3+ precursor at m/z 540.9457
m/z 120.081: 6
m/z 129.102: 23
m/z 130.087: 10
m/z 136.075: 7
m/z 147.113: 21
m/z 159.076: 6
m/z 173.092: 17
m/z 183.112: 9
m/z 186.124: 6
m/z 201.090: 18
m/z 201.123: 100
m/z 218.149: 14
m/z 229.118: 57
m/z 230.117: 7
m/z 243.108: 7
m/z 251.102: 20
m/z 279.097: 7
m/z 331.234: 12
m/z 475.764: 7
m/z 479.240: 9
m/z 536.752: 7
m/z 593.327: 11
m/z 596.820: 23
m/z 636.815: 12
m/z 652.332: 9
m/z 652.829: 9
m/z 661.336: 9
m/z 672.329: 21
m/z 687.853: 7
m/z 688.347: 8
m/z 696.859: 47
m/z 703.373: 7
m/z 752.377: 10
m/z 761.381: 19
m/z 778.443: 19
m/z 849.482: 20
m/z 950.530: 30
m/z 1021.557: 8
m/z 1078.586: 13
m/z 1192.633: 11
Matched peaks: 147.113: y1; 218.149: y2; 331.234: y3; 593.327: y5; 778.443: y7; 849.482: y8; 950.530: y9; 475.764: y9(2+); 1021.557: y10; 1078.586: y11; 1192.633: y12; 596.820: y12(2+); 661.336: y13(2+); 696.859: y14(2+); 761.381: y15(2+); 229.118: b2; 129.102: y1-H2O; 130.087: y1-NH3; 652.332: y13-H2O(2+); 652.829: y13-NH3(2+); 687.853: y14-H2O(2+); 688.347: y14-NH3(2+); 752.377: y15-H2O(2+); 201.123: a2; 173.092: internal AT; 186.124: internal GK; 243.108: internal NGA; 120.081: immonium F
Best match: VEAENGATAGKFDLAK
Match probability: 99%
PTMs: none
Error: -0.1 ppm
Bond coverage: 13 of 15
Stretches of unproven order: G10-K11, F12-D13

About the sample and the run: Protease: trypsin.